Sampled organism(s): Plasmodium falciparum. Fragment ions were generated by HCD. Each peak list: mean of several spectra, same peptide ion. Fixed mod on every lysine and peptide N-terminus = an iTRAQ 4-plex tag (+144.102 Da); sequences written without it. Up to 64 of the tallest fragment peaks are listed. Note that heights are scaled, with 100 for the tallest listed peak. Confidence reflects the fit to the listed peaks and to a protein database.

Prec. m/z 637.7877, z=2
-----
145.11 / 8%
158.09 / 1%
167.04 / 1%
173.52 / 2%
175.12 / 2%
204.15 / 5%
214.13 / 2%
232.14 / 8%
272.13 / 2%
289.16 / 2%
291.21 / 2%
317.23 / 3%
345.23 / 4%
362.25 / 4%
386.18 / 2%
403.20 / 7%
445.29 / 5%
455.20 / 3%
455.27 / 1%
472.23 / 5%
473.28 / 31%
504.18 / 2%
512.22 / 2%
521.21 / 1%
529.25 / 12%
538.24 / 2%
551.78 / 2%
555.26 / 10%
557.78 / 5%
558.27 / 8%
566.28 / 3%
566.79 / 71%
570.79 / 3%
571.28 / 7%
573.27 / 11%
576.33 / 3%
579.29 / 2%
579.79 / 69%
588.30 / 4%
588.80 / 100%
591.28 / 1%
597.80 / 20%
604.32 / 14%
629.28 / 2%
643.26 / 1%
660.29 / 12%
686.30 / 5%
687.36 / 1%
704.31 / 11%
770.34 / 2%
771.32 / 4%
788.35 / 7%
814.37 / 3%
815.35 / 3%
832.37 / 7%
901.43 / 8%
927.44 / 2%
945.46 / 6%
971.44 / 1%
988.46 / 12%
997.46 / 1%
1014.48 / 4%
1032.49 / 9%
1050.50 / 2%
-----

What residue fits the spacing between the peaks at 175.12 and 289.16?
A residue mass of 114.04, that of asparagine (N), matches the observed gap of 114.04.

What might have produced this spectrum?
SIQMTS[+79.9663]NNR [0.90]; SIQMT[+79.9663]SNNR [0.05]

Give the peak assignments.
175.12 y1; 289.16 y2; 403.20 y3; 232.14 b1; 345.23 b2; 473.28 b3; 604.32 b4; 158.09 y1-NH3; 272.13 y2-NH3; 386.18 y3-NH3; 472.23 y4-H3PO4; 573.27 y5-H3PO4; 704.31 y6-H3PO4; 832.37 y7-H3PO4; 945.46 y8-H3PO4; 455.27 b3-H2O; 687.36 b5-H2O; 204.15 a1; 317.23 a2; 445.29 a3; 576.33 a4; 588.80 p-H3PO4(2+); 629.28 p-NH3(2+); 145.11 tag ion

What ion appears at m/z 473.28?
You are looking at b3 at m/z 473.28, which corresponds to the first 3 residues (SIQ), charge 1+.

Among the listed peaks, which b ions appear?
b1, b2, b3 and b4.

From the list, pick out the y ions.
y1, y2 and y3.